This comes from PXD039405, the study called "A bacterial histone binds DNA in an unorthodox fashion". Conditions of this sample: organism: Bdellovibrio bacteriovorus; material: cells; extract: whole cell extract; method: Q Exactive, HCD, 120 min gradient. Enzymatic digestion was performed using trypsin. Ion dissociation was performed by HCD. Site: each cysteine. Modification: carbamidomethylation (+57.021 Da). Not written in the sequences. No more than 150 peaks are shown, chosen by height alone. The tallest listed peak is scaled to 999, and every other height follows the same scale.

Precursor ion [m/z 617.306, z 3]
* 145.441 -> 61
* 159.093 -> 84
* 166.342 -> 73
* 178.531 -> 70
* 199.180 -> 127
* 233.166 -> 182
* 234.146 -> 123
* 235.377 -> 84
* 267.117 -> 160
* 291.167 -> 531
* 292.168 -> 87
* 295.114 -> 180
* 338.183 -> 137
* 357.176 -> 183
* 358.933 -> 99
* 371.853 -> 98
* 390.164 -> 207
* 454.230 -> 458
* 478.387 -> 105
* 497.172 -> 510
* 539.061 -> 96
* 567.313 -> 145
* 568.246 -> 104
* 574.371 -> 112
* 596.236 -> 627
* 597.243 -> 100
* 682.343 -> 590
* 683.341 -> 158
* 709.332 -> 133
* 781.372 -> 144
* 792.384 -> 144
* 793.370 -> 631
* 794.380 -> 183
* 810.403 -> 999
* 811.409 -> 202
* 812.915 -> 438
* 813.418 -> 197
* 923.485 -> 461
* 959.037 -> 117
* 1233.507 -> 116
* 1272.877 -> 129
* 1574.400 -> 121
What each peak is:
- 234.146: y2 +SK
- 291.167: y3 +G
- 454.230: y4 +Y
- 567.313: y5 +L
- 682.343: y6 +D
- 810.403: y7 +Q
- 923.485: y8 +I
- 295.114: b2 +M[+15.9949]F
- 497.172: b4 +SD
- 596.236: b5 +V
- 709.332: b6 +I
- 792.384: y7-H2O
- 793.370: y7-NH3
- 267.117: a2
- 568.246: a5
- 357.176: internal IQD
- 292.168: y3 iso1
- 597.243: b5 iso1
- 683.341: y6 iso1
- 794.380: y7-NH3 iso1
- 811.409: y7 iso1
Match: M[+15.9949]FSDVIAFIQDLYGSK
Probability: 99%
Runners-up: none in contention
Monoisotopic mass: 1848.8968 Da; Matched intensity: 71%; Bonds covered: 11 of 15; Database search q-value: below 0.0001; Taxon: Bdellovibrio bacteriovorus; Measured neutral mass: 1848.896 Da